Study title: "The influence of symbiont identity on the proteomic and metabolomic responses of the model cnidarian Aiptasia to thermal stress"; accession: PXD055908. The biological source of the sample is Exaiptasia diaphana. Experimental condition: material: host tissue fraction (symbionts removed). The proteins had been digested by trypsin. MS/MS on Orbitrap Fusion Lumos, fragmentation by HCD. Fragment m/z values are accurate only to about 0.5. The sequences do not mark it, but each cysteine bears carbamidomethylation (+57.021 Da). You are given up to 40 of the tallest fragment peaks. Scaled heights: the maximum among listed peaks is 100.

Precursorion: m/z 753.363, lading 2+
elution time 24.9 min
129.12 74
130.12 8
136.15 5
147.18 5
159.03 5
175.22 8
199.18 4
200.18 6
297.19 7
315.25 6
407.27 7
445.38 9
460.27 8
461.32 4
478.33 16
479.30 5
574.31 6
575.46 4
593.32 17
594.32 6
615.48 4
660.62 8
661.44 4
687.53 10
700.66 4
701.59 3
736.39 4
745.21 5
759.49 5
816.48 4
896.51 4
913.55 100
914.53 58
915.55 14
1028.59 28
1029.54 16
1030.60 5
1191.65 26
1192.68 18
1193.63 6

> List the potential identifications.
DAKYDPELEAQAR
ID confidence: 99%

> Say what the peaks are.
- 175.22: y1
- 445.38: y4
- 574.31: y5
- 687.53: y6
- 816.48: y7
- 913.55: y8
- 1028.59: y9
- 1191.65: y10
- 660.62: y11++
- 315.25: b3
- 478.33: b4
- 593.32: b5
- 896.51: y8-NH3
- 297.19: b3-H2O
- 460.27: b4-H2O
- 159.03: a2
- 136.15: Imm-Y
- 479.30: b4 isotope
- 594.32: b5 isotope
- 914.53: y8 isotope
- 1029.54: y9 isotope
- 1192.68: y10 isotope

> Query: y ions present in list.
y1, y4, y5, y6, y7, y8, y9, y10 and y11.

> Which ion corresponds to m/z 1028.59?
m/z 1028.59 represents y9, namely the last 9 residues (DPELEAQAR), charge 1+.

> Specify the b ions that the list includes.
b3, b4 and b5.